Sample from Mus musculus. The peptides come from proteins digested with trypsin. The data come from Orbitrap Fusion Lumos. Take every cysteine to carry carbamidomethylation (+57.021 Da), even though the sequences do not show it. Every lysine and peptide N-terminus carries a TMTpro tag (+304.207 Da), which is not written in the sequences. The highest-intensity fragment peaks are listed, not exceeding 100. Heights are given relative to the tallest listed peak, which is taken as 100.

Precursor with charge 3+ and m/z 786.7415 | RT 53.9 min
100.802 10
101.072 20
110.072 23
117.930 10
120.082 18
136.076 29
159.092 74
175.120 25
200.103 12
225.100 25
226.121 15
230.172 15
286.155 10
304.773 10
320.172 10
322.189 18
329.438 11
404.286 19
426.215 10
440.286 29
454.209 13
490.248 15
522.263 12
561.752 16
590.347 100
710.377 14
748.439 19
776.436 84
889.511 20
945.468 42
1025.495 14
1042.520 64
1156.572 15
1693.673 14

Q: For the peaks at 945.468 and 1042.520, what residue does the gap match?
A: The peaks are 97.052 apart, matching proline (P) with residue mass 97.053.

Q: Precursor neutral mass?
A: 2357.203 Da; that is (m/z − 1.00728) times 3.

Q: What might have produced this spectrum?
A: VADWLAQNNPPQMVWER
Confidence: 99%
Runners-up: nothing close

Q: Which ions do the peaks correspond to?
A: 175.120 y1 | 490.248 y3 | 945.468 y7 | 1042.520 y8 | 1156.572 y9 | 404.286 b1 | 590.347 b3 | 776.436 b4 | 889.511 b5 | 286.155 y2-H2O | 1025.495 y8-NH3 | 748.439 a4 | 200.103 internal-AQ | 226.121 internal-PQ | 454.209 internal-QNNP | 101.072 Imm-Q | 159.092 Imm-W

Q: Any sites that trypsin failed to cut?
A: Count: 0.

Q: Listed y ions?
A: y1, y3, y7, y8 and y9.